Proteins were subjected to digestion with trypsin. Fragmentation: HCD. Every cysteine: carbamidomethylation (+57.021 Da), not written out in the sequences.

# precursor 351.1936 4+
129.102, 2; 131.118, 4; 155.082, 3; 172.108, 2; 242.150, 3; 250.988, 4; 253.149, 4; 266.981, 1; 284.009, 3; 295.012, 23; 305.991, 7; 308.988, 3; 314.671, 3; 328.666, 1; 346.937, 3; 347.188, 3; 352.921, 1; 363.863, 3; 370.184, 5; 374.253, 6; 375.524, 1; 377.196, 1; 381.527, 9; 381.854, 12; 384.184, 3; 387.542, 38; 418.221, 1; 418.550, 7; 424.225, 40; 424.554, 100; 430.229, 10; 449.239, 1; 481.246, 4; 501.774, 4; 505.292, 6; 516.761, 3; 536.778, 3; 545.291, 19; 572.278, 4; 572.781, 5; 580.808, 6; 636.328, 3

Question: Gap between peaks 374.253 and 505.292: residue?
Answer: Gap of 131.039 observed, consistent with residue mass 131.040 for methionine (M).

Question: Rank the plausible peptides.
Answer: IQASFRGHMARK 99%

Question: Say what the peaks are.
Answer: {"y1-H2O": 129.102, "b2": 242.150, "y4^2": 253.149, "parent-NH3^4": 346.937, "parent-NH3^4+i": 347.188, "y9^3": 363.863, "y3": 374.253, "y10^3": 387.542, "y11^3": 430.229, "b8^2": 449.239, "y8^2": 501.774, "y4": 505.292, "y9-NH3^2": 536.778, "y9^2": 545.291, "y10^2": 580.808, "y11-NH3^2": 636.328}

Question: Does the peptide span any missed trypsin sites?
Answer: The chain stayed uncut after R6 and R11, which makes 2.

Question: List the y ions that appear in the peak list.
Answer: y3, y4, y8, y9, y10 and y11.

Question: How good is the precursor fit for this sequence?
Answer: We calculate m/z 351.1938, so the error is -0.4 ppm.

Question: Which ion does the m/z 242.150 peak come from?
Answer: m/z 242.150, ion b2, the first 2 residues (IQ), charge 1+.